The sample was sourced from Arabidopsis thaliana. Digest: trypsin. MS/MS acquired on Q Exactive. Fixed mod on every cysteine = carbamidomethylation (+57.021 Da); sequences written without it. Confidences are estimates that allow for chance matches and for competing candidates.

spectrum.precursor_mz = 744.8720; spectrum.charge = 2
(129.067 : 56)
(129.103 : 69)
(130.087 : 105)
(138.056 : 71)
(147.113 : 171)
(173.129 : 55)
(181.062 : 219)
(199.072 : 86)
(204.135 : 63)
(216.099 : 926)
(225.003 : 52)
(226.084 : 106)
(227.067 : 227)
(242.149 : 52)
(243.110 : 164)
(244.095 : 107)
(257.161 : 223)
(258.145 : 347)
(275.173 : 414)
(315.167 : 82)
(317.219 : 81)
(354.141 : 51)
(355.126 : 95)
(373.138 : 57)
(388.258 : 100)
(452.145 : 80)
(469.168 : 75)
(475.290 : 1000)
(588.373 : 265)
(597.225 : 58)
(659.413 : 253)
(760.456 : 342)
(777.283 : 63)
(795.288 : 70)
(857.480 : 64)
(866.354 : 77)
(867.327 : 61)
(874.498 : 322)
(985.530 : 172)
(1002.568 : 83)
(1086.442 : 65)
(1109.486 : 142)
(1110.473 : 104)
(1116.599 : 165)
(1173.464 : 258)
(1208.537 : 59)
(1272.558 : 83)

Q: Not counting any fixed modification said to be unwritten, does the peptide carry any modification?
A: No.

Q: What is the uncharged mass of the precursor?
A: The neutral mass is 1487.729 Da, from (m/z − 1.00728) × 2.

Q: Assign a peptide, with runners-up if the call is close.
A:
1. EDQNQNTAISIQK, 99%

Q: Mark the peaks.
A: y4 (475.290) | int(NT) (216.099) | y2 (275.173) | y2-NH3 (258.145) | y7 (760.456) | y8 (874.498) | y5 (588.373) | y6 (659.413) | b2-H2O (227.067) | y2-H2O (257.161) | y9-NH3 (985.530) | y1 (147.113) | y10 (1116.599) | int(QN) (243.110) | int(DQ) (244.095) | y1-NH3 (130.087) | y3 (388.258) | b3-H2O (355.126) | y9 (1002.568) | b4-H2O (469.168) | y1-H2O (129.103) | y8-NH3 (857.480) | b5-H2O (597.225) | b3 (373.138) | int(IQ) (242.149)

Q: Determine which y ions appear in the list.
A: y1, y2, y3, y4, y5, y6, y7, y8, y9 and y10.

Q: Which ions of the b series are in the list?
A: b3.

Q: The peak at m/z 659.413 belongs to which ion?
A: m/z 659.413 corresponds to y6, i.e. the last 6 residues (AISIQK), charge 1+.

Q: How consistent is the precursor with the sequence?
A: Calculated m/z: 744.8681; error: +5.3 ppm.